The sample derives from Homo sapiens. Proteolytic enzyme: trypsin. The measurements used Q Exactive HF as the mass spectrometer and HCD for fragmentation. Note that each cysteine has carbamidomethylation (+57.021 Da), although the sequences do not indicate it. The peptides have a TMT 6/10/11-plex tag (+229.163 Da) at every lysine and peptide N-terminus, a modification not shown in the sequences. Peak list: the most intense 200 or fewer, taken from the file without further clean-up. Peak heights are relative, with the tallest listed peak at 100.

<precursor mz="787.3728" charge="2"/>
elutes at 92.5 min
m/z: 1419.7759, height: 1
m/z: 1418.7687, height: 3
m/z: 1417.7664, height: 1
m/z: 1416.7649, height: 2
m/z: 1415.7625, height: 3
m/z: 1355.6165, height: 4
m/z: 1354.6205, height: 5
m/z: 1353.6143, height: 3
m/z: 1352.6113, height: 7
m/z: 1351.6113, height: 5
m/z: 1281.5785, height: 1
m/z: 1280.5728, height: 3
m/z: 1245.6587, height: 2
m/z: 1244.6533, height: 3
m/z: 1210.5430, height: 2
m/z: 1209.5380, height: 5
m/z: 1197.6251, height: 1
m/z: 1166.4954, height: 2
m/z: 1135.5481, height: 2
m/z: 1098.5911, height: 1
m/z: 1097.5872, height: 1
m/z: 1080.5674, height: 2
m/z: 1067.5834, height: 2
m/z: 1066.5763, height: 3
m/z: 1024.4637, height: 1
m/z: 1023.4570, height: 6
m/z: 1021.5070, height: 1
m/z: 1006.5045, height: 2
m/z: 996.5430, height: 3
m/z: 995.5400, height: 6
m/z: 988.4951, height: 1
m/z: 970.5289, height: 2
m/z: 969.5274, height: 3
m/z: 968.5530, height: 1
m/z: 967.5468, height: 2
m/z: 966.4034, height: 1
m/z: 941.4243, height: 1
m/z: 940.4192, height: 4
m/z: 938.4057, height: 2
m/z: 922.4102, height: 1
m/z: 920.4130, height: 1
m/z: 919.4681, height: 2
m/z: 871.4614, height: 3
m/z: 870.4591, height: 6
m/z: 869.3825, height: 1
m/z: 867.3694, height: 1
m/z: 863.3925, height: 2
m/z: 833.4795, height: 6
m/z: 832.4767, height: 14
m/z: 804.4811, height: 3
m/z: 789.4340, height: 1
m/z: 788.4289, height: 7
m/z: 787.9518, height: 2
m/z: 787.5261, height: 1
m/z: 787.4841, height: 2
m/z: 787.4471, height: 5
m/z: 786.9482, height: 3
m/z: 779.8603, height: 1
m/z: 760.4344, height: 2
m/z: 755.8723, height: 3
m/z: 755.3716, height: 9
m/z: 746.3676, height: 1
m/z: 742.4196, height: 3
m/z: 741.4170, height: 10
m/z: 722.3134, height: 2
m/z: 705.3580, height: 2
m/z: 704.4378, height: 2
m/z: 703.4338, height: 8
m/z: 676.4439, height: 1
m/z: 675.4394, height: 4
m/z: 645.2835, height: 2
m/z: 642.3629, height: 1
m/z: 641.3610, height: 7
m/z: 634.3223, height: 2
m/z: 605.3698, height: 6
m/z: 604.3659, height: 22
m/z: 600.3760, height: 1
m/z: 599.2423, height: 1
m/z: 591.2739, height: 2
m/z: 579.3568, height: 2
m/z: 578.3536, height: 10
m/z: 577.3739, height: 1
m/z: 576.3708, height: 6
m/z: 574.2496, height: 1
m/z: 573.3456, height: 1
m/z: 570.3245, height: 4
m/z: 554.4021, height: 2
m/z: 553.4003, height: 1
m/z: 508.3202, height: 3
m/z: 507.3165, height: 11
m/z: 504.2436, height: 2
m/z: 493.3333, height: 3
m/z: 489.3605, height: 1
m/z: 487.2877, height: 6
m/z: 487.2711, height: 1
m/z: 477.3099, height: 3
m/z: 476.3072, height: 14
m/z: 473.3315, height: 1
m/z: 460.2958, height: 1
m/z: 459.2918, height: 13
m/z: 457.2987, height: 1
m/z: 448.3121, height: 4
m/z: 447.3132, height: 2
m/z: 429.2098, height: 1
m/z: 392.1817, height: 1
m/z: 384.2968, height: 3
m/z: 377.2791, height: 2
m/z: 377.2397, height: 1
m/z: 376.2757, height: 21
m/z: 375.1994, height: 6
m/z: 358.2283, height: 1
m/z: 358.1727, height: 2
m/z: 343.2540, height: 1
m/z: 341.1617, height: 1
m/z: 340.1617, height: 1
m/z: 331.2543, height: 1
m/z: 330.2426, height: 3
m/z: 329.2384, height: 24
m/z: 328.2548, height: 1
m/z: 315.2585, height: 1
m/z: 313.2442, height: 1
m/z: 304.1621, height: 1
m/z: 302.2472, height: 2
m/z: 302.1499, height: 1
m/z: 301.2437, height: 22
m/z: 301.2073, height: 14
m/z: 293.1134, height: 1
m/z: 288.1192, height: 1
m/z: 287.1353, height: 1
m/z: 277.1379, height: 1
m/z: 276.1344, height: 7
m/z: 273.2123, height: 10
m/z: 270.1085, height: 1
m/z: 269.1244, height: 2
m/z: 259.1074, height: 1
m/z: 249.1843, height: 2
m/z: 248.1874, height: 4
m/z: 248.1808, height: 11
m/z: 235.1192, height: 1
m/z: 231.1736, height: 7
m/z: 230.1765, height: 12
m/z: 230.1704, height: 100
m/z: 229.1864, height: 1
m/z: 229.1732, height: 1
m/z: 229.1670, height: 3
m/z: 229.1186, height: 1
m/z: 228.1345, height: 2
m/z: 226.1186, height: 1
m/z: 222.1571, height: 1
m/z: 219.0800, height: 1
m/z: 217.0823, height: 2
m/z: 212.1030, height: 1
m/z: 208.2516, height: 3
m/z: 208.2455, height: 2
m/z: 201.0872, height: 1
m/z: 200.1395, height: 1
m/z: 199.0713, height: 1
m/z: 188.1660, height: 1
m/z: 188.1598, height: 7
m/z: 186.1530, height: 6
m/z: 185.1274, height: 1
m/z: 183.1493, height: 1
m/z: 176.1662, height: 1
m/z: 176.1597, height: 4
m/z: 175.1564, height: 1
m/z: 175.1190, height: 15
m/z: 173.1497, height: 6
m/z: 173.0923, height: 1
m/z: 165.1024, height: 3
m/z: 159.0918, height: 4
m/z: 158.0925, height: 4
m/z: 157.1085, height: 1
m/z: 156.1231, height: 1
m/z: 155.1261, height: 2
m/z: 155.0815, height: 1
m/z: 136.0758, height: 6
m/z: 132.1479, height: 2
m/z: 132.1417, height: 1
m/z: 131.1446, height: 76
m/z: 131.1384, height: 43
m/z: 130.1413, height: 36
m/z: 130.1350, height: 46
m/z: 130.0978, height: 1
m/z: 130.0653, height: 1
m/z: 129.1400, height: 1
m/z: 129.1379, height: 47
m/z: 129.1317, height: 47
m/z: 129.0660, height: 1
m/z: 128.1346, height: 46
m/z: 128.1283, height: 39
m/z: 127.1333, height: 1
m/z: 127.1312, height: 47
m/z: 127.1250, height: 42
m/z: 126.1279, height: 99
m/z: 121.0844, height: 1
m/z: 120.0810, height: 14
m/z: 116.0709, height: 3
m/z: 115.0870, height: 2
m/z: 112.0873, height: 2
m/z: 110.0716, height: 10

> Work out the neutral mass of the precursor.
M = (m/z − 1.00728) × 2 = 1572.731 Da.

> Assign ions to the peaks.
175.1190,y1
304.1621,y2
375.1994,y3
504.2436,y4
591.2739,y5
722.3134,y6
869.3825,y7
940.4192,y8
301.2073,b1
487.2877,b2
634.3223,b3
705.3580,b4
157.1085,y1-H2O
158.0925,y1-NH3
287.1353,y2-NH3
358.1727,y3-NH3
574.2496,y5-NH3
922.4102,y8-H2O
1023.4570,y9-CH4SO
1209.5380,y10-CH4SO
570.3245,b3-CH4SO
641.3610,b4-CH4SO
788.4289,b5-CH4SO
919.4681,b6-CH4SO
1006.5045,b7-CH4SO
1135.5481,b8-CH4SO
273.2123,a1
459.2918,a2
755.3716,precursor-CH4SO²⁺
112.0873,immonium R-NH3
120.0810,immonium F
159.0918,immonium W
230.1704,intact tag
126.1279,reporter ion
127.1250,reporter ion
127.1312,reporter ion
127.1333,reporter ion
128.1283,reporter ion
128.1346,reporter ion
129.1317,reporter ion
129.1379,reporter ion
129.1400,reporter ion
130.1350,reporter ion
130.1413,reporter ion
131.1384,reporter ion
131.1446,reporter ion
121.0844,immonium F 13C
132.1417,reporter ion 13C
132.1479,reporter ion 13C
231.1736,intact tag 13C
460.2958,a2 13C
642.3629,b4-CH4SO 13C
755.8723,precursor-CH4SO²⁺ 13C
789.4340,b5-CH4SO 13C
941.4243,y8 13C
1024.4637,y9-CH4SO 13C
1210.5430,y10-CH4SO 13C

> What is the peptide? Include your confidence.
AWM[+15.9949]AFMSEAER
Match confidence: 99%
Apparently also in the isolation window: VFQVEYAMK (2+), giving y1 376.2757, b2 476.3072, y2 507.3165, y3 578.3536, b3 604.3659, b4 703.4338, y4 741.4170, b5 832.4767, y5 870.4591, y6 969.5274, b6 995.5400, b7 1066.5763, y7 1097.5872, b8 1197.6251, y8 1244.6533